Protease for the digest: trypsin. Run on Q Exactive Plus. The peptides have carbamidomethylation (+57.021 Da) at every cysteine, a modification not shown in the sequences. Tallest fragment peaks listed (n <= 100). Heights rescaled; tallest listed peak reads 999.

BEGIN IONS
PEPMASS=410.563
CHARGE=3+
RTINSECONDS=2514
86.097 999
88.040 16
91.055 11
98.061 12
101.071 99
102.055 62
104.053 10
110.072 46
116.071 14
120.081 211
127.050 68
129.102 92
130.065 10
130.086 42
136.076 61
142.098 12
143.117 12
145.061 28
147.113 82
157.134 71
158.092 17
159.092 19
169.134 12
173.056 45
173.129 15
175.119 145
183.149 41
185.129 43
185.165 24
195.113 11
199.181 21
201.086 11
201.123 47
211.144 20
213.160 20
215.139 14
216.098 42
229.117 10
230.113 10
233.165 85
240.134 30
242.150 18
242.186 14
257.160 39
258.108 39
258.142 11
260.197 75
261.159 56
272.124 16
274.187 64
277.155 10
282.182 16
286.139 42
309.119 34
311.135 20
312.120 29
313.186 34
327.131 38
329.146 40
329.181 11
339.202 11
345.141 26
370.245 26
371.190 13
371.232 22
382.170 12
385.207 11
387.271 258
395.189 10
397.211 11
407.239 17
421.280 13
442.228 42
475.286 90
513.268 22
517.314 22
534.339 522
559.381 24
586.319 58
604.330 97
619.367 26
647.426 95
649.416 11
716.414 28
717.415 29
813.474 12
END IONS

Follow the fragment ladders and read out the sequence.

The precursor at m/z 410.563 with charge 3+ has a neutral mass of 1228.667 Da.

y series, read from the C-terminus, starting from water plus a proton (19.018):
y1 147.113: +128.095 = K
y2 260.197: +113.084 = L/I
y4 475.286: +215.089 = possibly N + T, or Q + S
y5 604.330: +129.044 = E
y6 717.415: +113.085 = L/I
Beyond the last y ion, up to the whole peptide (MH+): 512.26 = an open gap

Take a proton (1.007) as the start and read the b series from the N-terminus:
b2 185.129: +184.122 = possibly A + L/I
b3 313.186: +128.057 = Q
b4 442.228: +129.042 = E
b5 513.268: +71.040 = A

From these steps alone: [gap 184.122]QEALE[gap 215.089]LK. L stands for leucine or isoleucine, which have the same mass.

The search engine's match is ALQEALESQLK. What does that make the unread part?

184.122 = AL (calculated 184.121)
215.089 = SQ (calculated 215.091)
Whole peptide: calculated 1228.666 Da, measured 1228.667.

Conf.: 0.99
Peaks accounted for: 147.113 [y1] | 260.197 [y2] | 475.286 [y4] | 604.330 [y5] | 717.415 [y6] | 185.129 [b2] | 313.186 [b3] | 442.228 [b4] | 513.268 [b5] | 129.102 [y1-18] | 130.086 [y1-17] | 242.186 [y2-18] | 370.245 [y3-18] | 371.232 [y3-17] | 586.319 [y5-18] | 157.134 [a2] | 311.135 [int QEA-18] | 327.131 [int ESQ-18] | 329.146 [int QEA] | 329.181 [int SQL] | 345.141 [int ESQ] | 371.190 [int LQE] | 86.097 [immonium L/I] | 101.071 [immonium Q] | 102.055 [immonium E]
Probably mixed in: GDIFLVR, charge 2, m/z 410.24; its peaks: 173.056 [b2] | 175.119 [y1] | 274.187 [y2] | 286.139 [b3] | 387.271 [y3] | 534.339 [y4] | 647.426 [y5]